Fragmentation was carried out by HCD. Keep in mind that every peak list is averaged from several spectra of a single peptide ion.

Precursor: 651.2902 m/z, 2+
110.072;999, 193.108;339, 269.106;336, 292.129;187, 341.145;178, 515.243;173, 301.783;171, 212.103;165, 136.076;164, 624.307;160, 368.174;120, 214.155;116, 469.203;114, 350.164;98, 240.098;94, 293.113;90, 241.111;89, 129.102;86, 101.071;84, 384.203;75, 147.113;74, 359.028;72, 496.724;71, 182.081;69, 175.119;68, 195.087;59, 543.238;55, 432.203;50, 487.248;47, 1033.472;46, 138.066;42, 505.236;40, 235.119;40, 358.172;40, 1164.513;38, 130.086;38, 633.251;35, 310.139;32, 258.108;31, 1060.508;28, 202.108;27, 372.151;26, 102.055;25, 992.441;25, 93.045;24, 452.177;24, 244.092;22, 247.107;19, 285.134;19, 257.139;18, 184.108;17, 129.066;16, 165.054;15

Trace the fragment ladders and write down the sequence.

The precursor, m/z 651.2902 with charge state 2+, has neutral mass 1300.566 Da.

y ladder, read from the C-terminal end, beginning with water plus a proton (19.018):
y1 182.081: +163.063 = Y
y2 310.139: +128.058 = Q
y(n) 1033.472: +723.333 = a gap (residues unknown)
y(n) 1164.513: +131.041 = M
From the final y ion to the full peptide (MH+): 137.06 = H

Take a proton (1.007) as the start and read the b series from the N-terminus:
b2 269.106: +268.099 = a mass that would fit H + M
b3 368.174: +99.068 = V
b4 515.243: +147.069 = F
b(n) 992.441: +477.198 = a gap (residues unknown)
Delta (MH+ - H2O - last b): 291.12 = a mass that would fit Q + Y

Partial sequence: HMVF[477.198 Da]QY.

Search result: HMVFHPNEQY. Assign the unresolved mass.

477.198: HPNE, 477.197 by calculation
Whole peptide: calculated 1300.566 Da, measured 1300.566.

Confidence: secure, 99%
Peak assignments: {"imm(Q)": 101.071, "imm(E)": 102.055, "imm(H)": 110.072, "imm(Y)": 136.076, "y1": 182.081, "internal PN-CO": 184.108, "internal PN": 212.103, "internal HP": 235.119, "internal EQ-H2O": 240.098, "a2": 241.111, "internal NE": 244.092, "internal FH-CO": 257.139, "internal EQ": 258.108, "b2": 269.106, "internal FH": 285.134, "y2-H2O": 292.129, "y2-NH3": 293.113, "y2": 310.139, "internal PNE": 341.145, "b3-H2O": 350.164, "b3": 368.174, "internal NEQ": 372.151, "internal VFH": 384.203, "b7²⁺": 432.203, "internal PNEQ": 469.203, "a4": 487.248, "b8²⁺": 496.724, "b4": 515.243, "y5-NH3": 633.251, "b8": 992.441, "y8": 1033.472, "y9": 1164.513}